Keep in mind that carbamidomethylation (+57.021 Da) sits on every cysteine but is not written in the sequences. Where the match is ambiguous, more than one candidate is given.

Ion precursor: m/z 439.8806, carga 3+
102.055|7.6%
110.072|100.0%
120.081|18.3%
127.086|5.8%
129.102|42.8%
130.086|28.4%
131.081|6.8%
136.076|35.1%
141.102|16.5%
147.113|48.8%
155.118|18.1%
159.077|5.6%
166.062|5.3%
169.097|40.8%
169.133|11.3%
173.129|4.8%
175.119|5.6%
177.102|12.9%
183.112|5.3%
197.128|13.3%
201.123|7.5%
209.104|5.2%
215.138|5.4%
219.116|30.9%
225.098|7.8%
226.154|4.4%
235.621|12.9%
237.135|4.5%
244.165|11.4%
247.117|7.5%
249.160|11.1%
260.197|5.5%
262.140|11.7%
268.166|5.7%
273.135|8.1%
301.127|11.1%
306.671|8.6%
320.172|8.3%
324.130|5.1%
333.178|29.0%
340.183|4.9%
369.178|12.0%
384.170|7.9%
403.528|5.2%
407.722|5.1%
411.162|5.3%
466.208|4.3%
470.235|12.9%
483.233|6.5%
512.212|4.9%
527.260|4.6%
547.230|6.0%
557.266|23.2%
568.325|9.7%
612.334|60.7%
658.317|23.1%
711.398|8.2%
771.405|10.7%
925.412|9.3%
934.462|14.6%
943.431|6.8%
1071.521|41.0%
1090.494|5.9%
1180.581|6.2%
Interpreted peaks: 147.11 -> y1 +K, 262.14 -> y2 +D, 333.18 -> y3 +A, 470.24 -> y4 +H, 235.62 -> y4²⁺, 557.27 -> y5 +S, 658.32 -> y6 +T, 771.41 -> y7 +L, 934.46 -> y8 +Y, 1071.52 -> y9 +H, 384.17 -> b3 +M(+15.99)VH, 547.23 -> b4 +Y, 129.10 -> y1-H2O, 130.09 -> y1-NH3, 527.26 -> y9-H2O²⁺, 183.11 -> b2-CH4SO, 320.17 -> b3-CH4SO, 483.23 -> b4-CH4SO, 219.12 -> a2, 197.13 -> int. LT-H2O, 209.10 -> int. HA, 215.14 -> int. LT, 225.10 -> int. SH, 237.14 -> int. VH, 273.14 -> int. HY-CO, 301.13 -> int. HY, 324.13 -> int. HAD, 411.16 -> int. SHAD, 110.07 -> immonium H, 136.08 -> immonium Y
Peptide: M(+15.99)VHYLTSHADK
Certainty: very strong, 99%
Mods: oxidation on M1
Monoisotopic mass: 1316.6183 Da
Precursor mass error: +1.2 ppm
Share of listed intensity explained: 61%
Bond coverage: 9 of 10
Source protein: PAT complex subunit CCDC47 (ccdc47, Q66I12)
Residues: 320-330
Species: Danio rerio
Precursor neutral mass: 1316.620 Da
Order not shown by the fragments: M1-V2

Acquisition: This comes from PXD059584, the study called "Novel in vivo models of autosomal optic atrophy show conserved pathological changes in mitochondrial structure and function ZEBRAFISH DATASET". The sample material stems from Danio rerio. Sample details: material: larval heads. The peptides come from proteins digested with trypsin. Mass spectrometer: Q Exactive. Processing: isotope clusters collapsed and converted to charge 1; other peaks left as measured.